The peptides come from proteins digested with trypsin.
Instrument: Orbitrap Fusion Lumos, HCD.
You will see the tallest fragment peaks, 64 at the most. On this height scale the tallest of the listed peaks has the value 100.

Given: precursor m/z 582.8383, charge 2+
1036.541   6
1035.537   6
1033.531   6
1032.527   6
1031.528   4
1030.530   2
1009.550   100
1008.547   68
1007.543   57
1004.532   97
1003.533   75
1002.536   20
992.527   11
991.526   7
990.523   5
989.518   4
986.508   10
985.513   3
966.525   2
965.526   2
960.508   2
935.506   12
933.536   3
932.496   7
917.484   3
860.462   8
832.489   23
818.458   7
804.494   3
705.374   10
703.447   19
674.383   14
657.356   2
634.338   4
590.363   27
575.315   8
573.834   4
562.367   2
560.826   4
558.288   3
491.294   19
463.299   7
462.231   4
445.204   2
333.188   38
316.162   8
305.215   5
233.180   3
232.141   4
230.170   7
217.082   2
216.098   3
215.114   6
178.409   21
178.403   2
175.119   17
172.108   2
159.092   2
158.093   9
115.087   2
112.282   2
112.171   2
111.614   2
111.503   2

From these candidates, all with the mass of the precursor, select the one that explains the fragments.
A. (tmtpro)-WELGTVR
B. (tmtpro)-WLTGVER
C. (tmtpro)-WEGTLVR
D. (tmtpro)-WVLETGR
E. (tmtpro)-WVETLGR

(tmtpro)-WVLETGR (D).

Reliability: 0.99
Peaks accounted for:
- y1-NH3, 158.093
- immonium W, 159.092
- y1, 175.119
- y2-NH3, 215.114
- y2, 232.141
- intact tag, 305.215
- y3-NH3, 316.162
- y3, 333.188
- y4-NH3, 445.204
- y4, 462.231
- a1, 463.299
- b1, 491.294
- y5-NH3, 558.288
- a2, 562.367
- p-H2O^2, 573.834
- y5, 575.315
- b2, 590.363
- y6-NH3, 657.356
- y6, 674.383
- b3, 703.447
- a4, 804.494
- b4, 832.489
- b5, 933.536